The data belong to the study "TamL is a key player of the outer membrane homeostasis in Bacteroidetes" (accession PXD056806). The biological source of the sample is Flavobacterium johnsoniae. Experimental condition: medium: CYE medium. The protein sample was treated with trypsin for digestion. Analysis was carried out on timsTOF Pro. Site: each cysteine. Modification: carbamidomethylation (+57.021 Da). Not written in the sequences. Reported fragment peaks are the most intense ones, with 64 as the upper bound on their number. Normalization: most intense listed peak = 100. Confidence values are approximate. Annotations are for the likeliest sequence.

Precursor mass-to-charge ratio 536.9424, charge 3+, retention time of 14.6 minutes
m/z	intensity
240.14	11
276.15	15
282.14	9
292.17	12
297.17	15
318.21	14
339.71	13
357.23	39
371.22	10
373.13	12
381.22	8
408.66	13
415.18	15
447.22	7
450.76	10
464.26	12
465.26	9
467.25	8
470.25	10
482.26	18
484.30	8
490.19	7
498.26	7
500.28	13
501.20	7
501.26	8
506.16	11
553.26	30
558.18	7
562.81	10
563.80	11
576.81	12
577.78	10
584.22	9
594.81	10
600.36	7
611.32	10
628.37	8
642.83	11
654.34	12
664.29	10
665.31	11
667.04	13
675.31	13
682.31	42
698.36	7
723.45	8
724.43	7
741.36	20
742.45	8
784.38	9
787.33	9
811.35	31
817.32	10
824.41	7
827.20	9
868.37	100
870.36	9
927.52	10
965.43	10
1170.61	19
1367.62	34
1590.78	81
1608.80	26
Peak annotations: 868.37 is y7 | 682.31 is y5 | 811.35 is y6 | 553.26 is y4 | 1170.61 is b10 | 276.15 is y2 | 675.31 is y11-H2O++ | 464.26 is b8++ | 927.52 is b8 | 664.29 is y5-H2O | 723.45 is b6-H2O | 628.37 is b5 | 724.43 is b6-NH3
Hits:
  KIKEELGEENYEK, 50%
  KIKEEIGEENYEK, 50%